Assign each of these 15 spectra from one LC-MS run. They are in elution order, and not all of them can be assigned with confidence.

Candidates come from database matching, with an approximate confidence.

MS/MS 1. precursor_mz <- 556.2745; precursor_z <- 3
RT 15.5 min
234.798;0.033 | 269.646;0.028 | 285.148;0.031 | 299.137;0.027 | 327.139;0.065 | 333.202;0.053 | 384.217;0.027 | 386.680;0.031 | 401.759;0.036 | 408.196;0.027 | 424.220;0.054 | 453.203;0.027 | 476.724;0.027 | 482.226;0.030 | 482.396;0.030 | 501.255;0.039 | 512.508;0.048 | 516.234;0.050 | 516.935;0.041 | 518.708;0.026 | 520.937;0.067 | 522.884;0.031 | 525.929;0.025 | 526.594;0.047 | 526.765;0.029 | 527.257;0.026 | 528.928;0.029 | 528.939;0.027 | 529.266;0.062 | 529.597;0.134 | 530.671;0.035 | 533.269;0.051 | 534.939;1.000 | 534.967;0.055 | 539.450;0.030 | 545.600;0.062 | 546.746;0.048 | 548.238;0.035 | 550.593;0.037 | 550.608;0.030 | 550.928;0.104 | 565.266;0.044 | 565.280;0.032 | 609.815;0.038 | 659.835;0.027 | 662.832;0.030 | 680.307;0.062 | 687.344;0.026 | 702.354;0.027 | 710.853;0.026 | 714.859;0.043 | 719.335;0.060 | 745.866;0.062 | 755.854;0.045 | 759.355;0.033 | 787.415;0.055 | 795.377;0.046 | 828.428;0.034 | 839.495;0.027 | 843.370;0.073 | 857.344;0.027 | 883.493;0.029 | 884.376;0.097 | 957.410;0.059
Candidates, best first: {"RM(ox)FGGPGTASRPSSSR": "90%"}
Modifications: oxidation on M2
Calculated mass: 1665.8005 Da
Peak annotations: y8++ 424.220 | b5-CH4SO 501.255 | y5-NH3 516.234 | y5 533.269 | p-CH4SO+++ 534.939 | b5-NH3 548.238 | p-NH3+++ 550.593 | b5 565.266 | b7 719.335 | y15++ 755.854

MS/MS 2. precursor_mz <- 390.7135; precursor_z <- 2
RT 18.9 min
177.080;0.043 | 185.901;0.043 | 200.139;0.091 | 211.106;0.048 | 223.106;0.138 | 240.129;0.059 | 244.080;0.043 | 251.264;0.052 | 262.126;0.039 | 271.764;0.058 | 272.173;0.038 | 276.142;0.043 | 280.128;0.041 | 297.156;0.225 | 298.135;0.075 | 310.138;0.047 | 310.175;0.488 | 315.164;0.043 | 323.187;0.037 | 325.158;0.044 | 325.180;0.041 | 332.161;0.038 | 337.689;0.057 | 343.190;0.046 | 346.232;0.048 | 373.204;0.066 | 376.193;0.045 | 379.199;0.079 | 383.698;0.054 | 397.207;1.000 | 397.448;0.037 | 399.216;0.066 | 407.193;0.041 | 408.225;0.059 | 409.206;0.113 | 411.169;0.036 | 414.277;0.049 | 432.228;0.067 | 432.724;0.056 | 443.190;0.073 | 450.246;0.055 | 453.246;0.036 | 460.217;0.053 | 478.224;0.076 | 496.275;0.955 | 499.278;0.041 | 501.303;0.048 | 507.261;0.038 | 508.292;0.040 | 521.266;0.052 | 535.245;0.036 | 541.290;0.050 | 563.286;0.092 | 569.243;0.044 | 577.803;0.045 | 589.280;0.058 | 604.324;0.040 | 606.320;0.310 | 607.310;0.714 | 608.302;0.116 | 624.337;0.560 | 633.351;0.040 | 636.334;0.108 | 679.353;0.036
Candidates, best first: no reliable match

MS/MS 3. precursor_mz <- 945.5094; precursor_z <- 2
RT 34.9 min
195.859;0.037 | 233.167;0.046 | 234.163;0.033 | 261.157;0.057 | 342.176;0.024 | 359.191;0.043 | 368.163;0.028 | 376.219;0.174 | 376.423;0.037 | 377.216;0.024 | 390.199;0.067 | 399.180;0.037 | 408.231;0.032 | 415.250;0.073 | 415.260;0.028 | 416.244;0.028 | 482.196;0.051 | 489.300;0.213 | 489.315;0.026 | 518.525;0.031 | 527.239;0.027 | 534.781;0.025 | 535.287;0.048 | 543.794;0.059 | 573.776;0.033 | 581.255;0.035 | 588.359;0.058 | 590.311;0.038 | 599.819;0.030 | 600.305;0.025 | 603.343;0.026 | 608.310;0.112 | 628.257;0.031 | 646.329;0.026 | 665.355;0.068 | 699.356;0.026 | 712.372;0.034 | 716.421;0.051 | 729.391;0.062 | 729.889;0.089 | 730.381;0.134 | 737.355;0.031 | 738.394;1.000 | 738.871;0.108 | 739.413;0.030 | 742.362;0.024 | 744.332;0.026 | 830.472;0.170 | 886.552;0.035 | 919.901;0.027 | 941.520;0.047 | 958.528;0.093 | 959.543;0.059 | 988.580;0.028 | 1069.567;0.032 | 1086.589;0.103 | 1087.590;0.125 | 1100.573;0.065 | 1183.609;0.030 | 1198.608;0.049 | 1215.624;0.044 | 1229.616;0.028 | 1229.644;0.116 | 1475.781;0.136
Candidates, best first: none found

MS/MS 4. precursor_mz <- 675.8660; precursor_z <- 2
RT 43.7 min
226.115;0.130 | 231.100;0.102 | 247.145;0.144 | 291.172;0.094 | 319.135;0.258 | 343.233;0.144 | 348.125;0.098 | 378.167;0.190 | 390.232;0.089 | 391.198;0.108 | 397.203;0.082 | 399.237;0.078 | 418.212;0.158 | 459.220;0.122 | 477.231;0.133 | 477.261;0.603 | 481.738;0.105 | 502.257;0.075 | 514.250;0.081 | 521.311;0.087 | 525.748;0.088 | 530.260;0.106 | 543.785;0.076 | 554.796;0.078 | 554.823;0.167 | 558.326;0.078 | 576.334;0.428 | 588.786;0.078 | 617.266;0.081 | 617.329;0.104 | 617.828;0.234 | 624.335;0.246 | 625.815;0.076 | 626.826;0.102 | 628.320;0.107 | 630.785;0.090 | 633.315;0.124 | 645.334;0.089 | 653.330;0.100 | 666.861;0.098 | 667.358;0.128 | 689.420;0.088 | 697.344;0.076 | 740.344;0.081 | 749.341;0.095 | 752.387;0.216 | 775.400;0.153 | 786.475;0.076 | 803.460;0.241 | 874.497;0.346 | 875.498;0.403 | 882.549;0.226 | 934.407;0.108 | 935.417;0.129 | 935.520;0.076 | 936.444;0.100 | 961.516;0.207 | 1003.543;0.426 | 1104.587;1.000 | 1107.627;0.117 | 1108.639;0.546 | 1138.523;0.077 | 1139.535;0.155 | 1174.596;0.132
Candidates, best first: {"VFTEANLVSVGSK": "99%"}
Modifications: none
Calculated mass: 1349.7191 Da
Peak annotations: b2 247.145 | y3 291.172 | int. FTE 378.167 | y4 390.232 | b4-H2O 459.220 | b4 477.231 | y5 477.261 | b5-H2O 530.260 | y11-H2O++ 543.785 | y6-H2O 558.326 | y6 576.334 | y12-H2O++ 617.329 | y12-NH3++ 617.828 | p-H2O++ 666.861 | p-NH3++ 667.358 | y7 689.420 | b7 775.400 | y8 803.460 | y9 874.497 | y10 1003.543 | y11 1104.587

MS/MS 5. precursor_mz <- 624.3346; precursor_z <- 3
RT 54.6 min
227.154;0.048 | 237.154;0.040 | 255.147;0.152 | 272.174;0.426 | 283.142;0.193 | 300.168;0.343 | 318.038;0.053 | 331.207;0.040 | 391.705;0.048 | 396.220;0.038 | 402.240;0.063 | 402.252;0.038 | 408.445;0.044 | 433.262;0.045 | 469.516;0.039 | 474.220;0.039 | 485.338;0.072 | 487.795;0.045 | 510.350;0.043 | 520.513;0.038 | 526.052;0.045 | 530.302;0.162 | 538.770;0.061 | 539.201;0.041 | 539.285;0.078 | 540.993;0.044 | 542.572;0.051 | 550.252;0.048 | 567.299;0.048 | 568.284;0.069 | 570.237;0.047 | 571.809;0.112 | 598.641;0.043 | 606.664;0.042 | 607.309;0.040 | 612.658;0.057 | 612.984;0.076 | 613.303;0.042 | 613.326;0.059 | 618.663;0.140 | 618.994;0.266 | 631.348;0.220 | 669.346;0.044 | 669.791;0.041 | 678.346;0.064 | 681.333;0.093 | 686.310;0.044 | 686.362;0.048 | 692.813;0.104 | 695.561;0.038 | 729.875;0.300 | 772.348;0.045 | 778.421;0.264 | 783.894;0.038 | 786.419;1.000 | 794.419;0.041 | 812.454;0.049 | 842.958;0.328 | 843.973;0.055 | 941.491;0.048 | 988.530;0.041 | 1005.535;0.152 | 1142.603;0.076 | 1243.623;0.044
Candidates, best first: {"WILSQTHNIFTQAGVR": "99%"}
Modifications: none
Calculated mass: 1869.9850 Da
Peak annotations: a2 272.174 | b2 300.168 | y3 331.207 | y4 402.240 | y5 530.302 | b9-NH3++ 538.770 | y10++ 571.809 | y11-H2O++ 613.326 | p-NH3+++ 618.663 | p-NH3+++ isotope 618.994 | y6 631.348 | y12++ 686.362 | y13++ 729.875 | y7 778.421 | y14++ 786.419 | y15++ 842.958 | y9-NH3 988.530 | y9 1005.535 | y10 1142.603

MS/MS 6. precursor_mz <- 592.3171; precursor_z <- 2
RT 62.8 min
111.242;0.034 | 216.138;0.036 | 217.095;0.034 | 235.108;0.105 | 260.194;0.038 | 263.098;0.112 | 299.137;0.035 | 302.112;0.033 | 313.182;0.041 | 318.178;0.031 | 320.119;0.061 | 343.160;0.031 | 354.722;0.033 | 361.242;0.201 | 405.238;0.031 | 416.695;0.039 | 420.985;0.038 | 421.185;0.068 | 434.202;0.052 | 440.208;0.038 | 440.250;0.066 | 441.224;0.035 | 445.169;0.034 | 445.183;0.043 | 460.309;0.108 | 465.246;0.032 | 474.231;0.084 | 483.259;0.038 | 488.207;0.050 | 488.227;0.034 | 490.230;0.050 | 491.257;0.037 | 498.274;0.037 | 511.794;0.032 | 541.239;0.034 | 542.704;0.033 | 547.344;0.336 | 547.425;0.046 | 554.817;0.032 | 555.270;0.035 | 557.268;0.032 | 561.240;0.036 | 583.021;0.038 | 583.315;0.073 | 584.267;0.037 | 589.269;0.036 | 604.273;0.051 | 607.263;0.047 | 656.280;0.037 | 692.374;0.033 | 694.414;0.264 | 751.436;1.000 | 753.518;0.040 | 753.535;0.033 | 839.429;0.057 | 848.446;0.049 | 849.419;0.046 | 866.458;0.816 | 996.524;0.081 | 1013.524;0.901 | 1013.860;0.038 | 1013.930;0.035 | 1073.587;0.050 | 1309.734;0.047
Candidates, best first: {"VAFFGRTSNGK": "75%"}
Peak annotations: b3 318.178 | b4 465.246 | p-H2O++ 583.315 | b8-H2O 848.446 | b8-NH3 849.419 | b8 866.458 | y9 1013.524

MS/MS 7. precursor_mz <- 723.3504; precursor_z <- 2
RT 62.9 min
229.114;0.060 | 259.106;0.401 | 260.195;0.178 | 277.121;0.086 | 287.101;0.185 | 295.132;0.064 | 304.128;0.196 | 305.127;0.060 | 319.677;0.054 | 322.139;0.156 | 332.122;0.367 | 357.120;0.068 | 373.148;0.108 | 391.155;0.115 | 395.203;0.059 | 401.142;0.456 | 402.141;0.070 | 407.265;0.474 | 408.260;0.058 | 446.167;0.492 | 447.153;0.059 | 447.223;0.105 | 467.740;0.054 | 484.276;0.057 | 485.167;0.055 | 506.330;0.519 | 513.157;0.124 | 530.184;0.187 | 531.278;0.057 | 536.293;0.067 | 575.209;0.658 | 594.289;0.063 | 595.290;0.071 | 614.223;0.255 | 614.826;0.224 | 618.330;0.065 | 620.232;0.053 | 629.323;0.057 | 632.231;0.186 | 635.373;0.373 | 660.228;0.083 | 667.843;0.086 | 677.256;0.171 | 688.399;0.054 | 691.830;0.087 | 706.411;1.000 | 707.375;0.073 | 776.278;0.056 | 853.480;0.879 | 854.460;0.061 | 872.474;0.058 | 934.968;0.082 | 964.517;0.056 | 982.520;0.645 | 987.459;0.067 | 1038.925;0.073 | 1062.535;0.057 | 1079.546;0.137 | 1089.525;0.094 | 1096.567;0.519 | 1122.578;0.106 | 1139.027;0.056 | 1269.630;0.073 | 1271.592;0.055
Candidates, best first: no reliable match

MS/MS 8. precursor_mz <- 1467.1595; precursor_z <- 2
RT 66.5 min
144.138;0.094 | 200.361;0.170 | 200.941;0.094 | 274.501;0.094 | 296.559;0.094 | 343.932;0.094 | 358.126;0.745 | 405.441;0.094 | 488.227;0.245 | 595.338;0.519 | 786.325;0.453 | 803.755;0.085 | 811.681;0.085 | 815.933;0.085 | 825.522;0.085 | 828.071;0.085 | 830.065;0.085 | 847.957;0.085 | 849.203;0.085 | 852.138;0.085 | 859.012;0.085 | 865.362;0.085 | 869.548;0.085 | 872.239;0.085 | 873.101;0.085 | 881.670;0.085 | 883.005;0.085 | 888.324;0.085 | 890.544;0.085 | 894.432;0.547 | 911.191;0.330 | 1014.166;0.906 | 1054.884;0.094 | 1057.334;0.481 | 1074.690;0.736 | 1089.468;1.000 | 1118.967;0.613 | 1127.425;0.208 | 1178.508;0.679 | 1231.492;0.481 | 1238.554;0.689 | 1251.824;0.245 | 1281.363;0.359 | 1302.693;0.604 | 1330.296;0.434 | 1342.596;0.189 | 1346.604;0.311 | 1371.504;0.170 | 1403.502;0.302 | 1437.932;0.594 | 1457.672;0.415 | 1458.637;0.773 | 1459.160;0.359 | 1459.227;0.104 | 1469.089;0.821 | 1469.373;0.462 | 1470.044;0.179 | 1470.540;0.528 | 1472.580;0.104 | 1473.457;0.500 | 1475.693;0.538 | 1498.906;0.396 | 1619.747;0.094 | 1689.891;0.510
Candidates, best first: no confident match

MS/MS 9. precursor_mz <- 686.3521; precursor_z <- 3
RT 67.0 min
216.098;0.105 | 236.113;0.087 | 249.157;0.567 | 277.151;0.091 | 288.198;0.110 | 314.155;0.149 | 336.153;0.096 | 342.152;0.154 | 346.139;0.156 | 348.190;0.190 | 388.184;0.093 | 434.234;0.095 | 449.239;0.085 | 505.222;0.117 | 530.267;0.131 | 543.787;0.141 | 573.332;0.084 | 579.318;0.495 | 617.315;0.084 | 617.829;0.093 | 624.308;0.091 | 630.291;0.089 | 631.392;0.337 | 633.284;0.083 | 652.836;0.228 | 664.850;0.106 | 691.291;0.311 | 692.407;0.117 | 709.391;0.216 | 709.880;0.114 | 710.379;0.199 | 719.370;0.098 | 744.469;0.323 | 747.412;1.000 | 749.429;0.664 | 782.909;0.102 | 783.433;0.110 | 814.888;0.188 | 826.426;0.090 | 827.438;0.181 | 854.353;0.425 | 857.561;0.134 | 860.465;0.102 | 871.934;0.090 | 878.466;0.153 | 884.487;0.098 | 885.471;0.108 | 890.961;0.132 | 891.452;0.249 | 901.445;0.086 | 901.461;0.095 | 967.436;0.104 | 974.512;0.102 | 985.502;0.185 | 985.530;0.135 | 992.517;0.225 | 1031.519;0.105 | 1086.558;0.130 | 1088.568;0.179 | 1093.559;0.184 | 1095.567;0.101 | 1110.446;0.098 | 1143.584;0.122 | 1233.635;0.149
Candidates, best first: {"YLESFLAFTTHPSQFLR": "99%"}
Modifications: none
Calculated mass: 2056.0418 Da
Peak annotations: a2 249.157 | b2 277.151 | y2 288.198 | int. SFL 348.190 | b3-H2O 388.184 | y7-NH3++ 434.234 | y9++ 543.787 | y10++ 617.315 | y11++ 652.836 | y12++ 709.391 | y6 747.412 | y13++ 782.909 | y14++ 826.426 | y7 884.487 | y15++ 890.961 | y8 985.530 | y9 1086.558 | y10 1233.635

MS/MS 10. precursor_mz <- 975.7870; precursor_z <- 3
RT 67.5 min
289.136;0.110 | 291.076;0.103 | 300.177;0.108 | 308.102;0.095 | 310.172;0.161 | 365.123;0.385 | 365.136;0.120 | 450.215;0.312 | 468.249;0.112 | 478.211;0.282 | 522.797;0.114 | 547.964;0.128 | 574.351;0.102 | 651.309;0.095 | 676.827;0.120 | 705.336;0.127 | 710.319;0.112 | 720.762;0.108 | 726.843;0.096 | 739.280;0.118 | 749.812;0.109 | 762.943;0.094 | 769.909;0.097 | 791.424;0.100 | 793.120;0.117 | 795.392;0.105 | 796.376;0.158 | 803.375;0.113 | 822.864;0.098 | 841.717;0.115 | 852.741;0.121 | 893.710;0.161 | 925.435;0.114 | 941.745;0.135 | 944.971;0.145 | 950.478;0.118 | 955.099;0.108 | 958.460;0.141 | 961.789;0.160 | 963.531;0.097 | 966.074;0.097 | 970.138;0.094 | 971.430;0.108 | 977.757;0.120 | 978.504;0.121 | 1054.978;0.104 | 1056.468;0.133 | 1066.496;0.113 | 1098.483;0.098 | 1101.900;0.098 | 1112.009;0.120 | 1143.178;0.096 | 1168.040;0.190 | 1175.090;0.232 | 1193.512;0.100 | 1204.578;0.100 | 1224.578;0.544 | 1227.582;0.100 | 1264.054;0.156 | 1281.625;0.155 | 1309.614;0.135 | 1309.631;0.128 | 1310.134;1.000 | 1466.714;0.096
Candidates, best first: {"FC(cam)GIINISVEGLHDVMTEDPETGTYK": "90%"}
Modifications: carbamidomethylation on C2
Calculated mass: 2924.3572 Da
Peak annotations: b2 308.102 | y2 310.172 | b3 365.123 | a4 450.215 | y4 468.249 | b4 478.211 | b6 705.336 | y7 795.392 | y21++ 1168.040 | y22++ 1224.578 | y24++ 1309.631

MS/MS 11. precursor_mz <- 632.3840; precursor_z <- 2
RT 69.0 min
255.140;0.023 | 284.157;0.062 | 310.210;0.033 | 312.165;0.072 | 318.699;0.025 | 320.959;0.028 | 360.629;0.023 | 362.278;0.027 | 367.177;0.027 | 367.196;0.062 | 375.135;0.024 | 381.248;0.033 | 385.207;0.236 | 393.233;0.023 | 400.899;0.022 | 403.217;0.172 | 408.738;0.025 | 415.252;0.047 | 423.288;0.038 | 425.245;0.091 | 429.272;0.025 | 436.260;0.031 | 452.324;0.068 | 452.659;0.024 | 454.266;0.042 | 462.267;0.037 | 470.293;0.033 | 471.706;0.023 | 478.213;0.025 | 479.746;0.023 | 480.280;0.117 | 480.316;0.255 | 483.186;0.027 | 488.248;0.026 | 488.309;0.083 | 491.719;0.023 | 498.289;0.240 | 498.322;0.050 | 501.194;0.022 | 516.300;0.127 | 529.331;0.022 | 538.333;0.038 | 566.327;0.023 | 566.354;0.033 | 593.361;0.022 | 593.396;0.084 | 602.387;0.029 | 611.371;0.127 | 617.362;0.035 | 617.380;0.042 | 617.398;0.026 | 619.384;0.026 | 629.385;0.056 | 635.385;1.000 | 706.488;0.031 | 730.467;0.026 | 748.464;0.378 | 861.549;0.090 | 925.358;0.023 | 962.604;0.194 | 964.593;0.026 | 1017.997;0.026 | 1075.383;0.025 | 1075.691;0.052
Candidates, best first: {"GIPAPAKLGGARR": "85%"}
Modifications: none
Calculated mass: 1262.7571 Da
Peak annotations: b5 436.260 | y5 516.300 | b7-H2O 617.380 | y6 629.385 | b7 635.385 | b8-H2O 730.467 | b8 748.464

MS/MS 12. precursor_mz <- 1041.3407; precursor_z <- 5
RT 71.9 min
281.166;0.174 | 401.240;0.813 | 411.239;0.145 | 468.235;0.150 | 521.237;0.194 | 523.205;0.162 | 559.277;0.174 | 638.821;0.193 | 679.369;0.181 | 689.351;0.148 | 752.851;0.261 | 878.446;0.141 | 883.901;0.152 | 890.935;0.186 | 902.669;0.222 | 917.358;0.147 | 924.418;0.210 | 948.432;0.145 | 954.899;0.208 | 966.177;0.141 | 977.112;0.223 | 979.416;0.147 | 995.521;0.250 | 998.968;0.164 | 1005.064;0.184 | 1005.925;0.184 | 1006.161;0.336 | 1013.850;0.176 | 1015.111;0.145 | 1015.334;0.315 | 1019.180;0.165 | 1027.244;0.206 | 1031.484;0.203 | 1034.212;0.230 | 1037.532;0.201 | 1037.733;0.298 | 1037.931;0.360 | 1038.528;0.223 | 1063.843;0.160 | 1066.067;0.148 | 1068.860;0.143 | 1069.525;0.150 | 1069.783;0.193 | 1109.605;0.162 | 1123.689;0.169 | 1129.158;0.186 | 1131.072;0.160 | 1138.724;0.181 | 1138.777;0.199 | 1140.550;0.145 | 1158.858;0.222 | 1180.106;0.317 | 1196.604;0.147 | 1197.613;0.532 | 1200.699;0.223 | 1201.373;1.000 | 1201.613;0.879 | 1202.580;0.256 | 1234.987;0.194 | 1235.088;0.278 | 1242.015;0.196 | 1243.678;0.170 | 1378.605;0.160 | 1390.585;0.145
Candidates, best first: no reliable match

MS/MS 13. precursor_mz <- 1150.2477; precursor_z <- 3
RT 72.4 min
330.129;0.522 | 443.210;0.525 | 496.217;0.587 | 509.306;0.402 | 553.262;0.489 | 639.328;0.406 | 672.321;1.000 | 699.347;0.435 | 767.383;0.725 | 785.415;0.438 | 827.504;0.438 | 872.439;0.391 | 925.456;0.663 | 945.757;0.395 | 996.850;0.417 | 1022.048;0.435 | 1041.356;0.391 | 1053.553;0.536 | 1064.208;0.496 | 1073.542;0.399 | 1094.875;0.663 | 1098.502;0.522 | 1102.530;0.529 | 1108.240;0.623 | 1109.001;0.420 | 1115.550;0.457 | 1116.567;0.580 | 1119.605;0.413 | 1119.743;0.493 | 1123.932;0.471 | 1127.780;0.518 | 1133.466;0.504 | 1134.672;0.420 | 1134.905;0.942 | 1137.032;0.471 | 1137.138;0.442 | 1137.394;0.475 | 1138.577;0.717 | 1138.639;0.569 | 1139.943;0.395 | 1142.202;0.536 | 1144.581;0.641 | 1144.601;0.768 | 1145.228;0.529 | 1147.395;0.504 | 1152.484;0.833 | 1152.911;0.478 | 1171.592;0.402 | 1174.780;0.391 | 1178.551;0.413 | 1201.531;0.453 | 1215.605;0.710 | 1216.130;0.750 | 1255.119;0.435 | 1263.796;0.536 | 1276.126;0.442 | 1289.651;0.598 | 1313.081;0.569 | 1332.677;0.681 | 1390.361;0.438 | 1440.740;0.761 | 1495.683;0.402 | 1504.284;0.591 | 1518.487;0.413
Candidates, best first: {"EEAIQTLSFLC(cam)DLIESNHPVVIGPNNSNLPK": "90%"}
Modifications: carbamidomethylation on C11
Calculated mass: 3447.7344 Da
Peak annotations: b3 330.129 | b4 443.210 | b5-H2O 553.262 | b6 672.321 | b7-H2O 767.383 | b7 785.415 | b8 872.439 | y10 1053.553 | b10-NH3 1115.550 | p-NH3+++ 1144.581 | y22++ 1215.605 | b22++ 1255.119 | y24++ 1332.677

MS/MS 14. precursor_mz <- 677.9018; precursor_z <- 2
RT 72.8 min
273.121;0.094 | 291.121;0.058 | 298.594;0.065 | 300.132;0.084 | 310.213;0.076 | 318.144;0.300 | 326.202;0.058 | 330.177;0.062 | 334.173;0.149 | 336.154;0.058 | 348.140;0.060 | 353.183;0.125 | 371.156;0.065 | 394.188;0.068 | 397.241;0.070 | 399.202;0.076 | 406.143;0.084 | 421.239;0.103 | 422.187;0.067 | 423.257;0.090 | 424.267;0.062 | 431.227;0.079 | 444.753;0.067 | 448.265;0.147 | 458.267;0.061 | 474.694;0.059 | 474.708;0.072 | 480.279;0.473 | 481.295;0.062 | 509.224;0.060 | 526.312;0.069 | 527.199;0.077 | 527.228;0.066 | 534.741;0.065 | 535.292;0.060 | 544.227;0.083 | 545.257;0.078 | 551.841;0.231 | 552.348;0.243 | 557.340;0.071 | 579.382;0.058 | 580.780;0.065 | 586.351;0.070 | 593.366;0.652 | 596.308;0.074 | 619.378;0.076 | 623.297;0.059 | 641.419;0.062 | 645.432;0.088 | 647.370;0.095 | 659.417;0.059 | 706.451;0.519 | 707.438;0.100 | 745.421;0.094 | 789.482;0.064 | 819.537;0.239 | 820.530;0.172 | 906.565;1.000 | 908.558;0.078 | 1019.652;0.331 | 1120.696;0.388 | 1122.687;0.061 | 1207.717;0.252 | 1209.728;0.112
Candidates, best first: {"FSTLSLLLGYLK": "99%"}
Modifications: none
Calculated mass: 1353.7908 Da
Peak annotations: b3-H2O 318.144 | int. LGY 334.173 | b3 336.154 | y3 423.257 | b4-H2O 431.227 | y4 480.279 | y10-H2O++ 551.841 | y10-NH3++ 552.348 | y5 593.366 | y6 706.451 | y7 819.537 | y8 906.565 | y9 1019.652 | y10 1120.696 | y11 1207.717

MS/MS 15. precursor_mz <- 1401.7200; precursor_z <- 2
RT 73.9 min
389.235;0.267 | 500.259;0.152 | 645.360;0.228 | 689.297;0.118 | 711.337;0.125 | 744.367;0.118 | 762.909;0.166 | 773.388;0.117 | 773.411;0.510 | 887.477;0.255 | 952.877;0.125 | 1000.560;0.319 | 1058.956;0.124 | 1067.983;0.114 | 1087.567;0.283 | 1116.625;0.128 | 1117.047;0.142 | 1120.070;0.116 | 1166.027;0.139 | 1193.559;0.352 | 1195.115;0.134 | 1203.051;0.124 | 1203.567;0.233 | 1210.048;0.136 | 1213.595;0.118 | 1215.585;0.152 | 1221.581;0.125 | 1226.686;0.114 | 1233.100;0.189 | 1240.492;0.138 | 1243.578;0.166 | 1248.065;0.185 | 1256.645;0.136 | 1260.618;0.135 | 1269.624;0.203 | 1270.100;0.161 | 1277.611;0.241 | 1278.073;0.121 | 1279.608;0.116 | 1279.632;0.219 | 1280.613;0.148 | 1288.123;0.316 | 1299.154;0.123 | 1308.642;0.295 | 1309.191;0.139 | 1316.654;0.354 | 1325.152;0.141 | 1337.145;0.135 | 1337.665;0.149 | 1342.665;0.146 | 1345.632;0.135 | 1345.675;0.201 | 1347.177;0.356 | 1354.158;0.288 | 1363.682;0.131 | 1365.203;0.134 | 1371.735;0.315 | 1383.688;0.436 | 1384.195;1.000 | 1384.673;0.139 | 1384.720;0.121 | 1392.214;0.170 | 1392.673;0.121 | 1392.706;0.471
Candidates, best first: {"TTTEELLVLLEEGTWNSIQQQEIK": "90%"}
Modifications: none
Calculated mass: 2801.4335 Da
Peak annotations: y3 389.235 | y5 645.360 | y6 773.411 | b8 887.477 | b9 1000.560 | y9 1087.567 | y10-NH3 1256.645 | y23-NH3++ 1342.665 | b12 1371.735 | p-H2O++ 1392.706

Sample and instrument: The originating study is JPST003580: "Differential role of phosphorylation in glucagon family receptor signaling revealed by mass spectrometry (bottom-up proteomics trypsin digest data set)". The sample originates from Homo sapiens. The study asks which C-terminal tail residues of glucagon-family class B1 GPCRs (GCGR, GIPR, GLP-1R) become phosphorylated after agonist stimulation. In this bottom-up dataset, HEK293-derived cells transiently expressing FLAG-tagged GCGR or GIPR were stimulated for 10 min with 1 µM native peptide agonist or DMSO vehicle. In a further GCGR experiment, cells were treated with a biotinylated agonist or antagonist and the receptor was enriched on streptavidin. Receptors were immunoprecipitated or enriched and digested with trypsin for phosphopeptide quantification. Cleaved with trypsin.